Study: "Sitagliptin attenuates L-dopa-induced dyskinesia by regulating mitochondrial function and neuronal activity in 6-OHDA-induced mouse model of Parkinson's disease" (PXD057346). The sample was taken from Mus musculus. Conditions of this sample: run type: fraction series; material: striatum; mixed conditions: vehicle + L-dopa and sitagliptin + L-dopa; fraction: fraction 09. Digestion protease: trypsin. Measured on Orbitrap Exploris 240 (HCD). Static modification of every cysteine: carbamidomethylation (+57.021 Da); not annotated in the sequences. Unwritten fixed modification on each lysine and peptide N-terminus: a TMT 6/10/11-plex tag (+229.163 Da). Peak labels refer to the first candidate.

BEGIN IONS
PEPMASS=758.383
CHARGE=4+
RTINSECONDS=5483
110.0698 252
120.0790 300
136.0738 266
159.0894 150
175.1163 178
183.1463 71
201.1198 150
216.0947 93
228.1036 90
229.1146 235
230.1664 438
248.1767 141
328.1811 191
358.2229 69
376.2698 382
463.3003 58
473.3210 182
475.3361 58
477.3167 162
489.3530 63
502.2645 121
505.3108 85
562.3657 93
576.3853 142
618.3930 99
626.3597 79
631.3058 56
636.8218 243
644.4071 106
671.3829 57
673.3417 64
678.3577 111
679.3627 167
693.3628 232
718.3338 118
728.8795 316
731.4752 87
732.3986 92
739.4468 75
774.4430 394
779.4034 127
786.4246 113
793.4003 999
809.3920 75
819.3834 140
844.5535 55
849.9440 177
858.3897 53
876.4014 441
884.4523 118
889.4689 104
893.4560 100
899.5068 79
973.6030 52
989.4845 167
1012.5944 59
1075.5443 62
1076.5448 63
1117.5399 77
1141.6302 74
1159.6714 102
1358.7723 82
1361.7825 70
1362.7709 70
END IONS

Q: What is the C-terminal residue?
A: Arginine, symbol R.

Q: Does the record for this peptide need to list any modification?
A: No, none to report.

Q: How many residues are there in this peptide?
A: It contains 24 residues.

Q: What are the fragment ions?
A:
- 175.12: y1
- 230.17: tag ion
- 502.26: y4
- 631.31: y5
- 636.82: b8++
- 693.36: b9++
- 718.33: y6
- 728.88: b10++
- 793.40: b11++
- 819.38: y7
- 849.94: b12++
- 858.39: y8-H2O
- 876.40: y8
- 884.45: b13-H2O++
- 893.46: b13++
- 989.48: y9
- 1117.54: y10

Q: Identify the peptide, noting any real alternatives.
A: EVQRLQECIAELSQQLGTSEQAQR
Confidence in the match: near certain
Probably co-isolated: QWELLLEK, 2+, precursor 758.95. Ions: y1 376.27, y2 505.31, y3 618.39, b3 673.34, y4 731.48, b4 786.42, y5 844.55, b5 899.51, y6 973.60, b7 1141.63, y7 1159.67